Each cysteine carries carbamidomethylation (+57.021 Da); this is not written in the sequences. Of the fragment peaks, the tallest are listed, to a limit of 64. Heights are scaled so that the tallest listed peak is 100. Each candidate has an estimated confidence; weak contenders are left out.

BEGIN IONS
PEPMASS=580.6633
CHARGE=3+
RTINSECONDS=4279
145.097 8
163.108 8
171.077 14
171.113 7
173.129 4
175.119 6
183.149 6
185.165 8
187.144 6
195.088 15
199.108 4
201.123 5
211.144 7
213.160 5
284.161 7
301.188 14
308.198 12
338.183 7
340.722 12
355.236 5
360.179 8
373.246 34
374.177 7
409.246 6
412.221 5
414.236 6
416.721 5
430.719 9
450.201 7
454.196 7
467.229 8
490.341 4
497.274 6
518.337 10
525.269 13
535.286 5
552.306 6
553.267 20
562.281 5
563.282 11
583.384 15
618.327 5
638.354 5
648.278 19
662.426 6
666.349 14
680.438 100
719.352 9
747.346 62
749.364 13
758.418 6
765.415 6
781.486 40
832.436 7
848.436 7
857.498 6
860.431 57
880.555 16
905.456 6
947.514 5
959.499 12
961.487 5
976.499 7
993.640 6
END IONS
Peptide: GHP[Oxidation]GP[Oxidation]P[Oxidation]GVLVTPPLP[Oxidation]LK
Confidence in the match: fair
Measured neutral mass: 1738.968 Da
Fragment assignments:
m/z 171.08: int P[Oxidation]G
m/z 171.11: int TP-CO
m/z 173.13: int VT-CO
m/z 183.15: int PL-CO
m/z 185.17: int VL-CO
m/z 195.09: b2
m/z 199.11: int TP
m/z 201.12: int VT
m/z 211.14: int PL
m/z 213.16: int VL
m/z 308.20: int PPL
m/z 340.72: y6(2+)
m/z 355.24: y3-H2O
m/z 373.25: y3
m/z 374.18: b8(2+)
m/z 409.25: int TPPL
m/z 430.72: b9(2+)
m/z 454.20: int P[Oxidation]GP[Oxidation]P[Oxidation]G
m/z 553.27: int P[Oxidation]GP[Oxidation]P[Oxidation]GV
m/z 583.38: y5
m/z 648.28: b7
m/z 680.44: y6
m/z 719.35: a8
m/z 747.35: b8
m/z 781.49: y7
m/z 832.44: a9
m/z 860.43: b9
m/z 880.56: y8
m/z 959.50: b10
m/z 993.64: y9

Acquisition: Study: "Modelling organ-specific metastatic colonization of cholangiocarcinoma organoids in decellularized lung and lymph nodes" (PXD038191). The sample material stems from Homo sapiens. Proteins were subjected to digestion with trypsin. Acquired on Orbitrap Fusion Lumos with HCD.